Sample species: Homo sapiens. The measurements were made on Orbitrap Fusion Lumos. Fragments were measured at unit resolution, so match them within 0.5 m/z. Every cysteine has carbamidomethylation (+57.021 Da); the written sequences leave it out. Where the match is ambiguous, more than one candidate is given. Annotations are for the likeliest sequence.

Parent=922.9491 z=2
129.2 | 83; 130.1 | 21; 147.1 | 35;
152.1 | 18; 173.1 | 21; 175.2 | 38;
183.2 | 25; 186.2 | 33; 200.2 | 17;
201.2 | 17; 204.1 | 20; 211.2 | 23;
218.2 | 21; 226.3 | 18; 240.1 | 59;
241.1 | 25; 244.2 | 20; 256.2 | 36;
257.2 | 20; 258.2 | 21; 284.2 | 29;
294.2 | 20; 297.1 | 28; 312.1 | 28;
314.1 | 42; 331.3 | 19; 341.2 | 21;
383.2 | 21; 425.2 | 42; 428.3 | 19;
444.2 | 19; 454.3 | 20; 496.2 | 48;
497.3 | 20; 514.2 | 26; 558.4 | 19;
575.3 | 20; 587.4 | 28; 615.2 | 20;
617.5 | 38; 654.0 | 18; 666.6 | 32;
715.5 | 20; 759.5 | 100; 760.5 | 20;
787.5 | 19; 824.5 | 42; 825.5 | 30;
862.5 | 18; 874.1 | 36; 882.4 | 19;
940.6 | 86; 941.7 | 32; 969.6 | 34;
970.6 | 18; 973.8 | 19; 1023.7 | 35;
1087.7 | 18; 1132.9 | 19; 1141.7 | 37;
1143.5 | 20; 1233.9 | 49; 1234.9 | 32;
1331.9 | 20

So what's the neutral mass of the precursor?
1843.884 Da, obtained as 2 × (m/z − 1.00728).

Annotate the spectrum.
- 147.1: y1 +K
- 218.2: y2 +A
- 331.3: y3 +L
- 587.4: y6 +GQA
- 715.5: y7 +Q
- 940.6: y9 +PQ
- 1331.9: y12 +PIT(+79.97)
- 666.6: y12 2+
- 258.2: b2 +EQ
- 514.2: b5 +GQA
- 129.2: y1-H2O
- 200.2: y2-H2O
- 1023.7: y10-H3PO4
- 1233.9: y12-H3PO4
- 240.1: b2-H2O
- 297.1: b3-H2O
- 425.2: b4-H2O
- 496.2: b5-H2O
- 874.1: precursor-H3PO4 2+
- 941.7: y9 isotope
- 1234.9: y12-H3PO4 isotope

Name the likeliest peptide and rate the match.
EQGQAPIT(+79.97)PQQGQALAK (prob. 0.99)

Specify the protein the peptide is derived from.
Rho-related GTP-binding protein RhoG (RHOG, P84095), residues 131 to 147.

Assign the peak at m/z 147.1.
The peak at m/z 147.1 is y1: the last residue (K), charge 1+.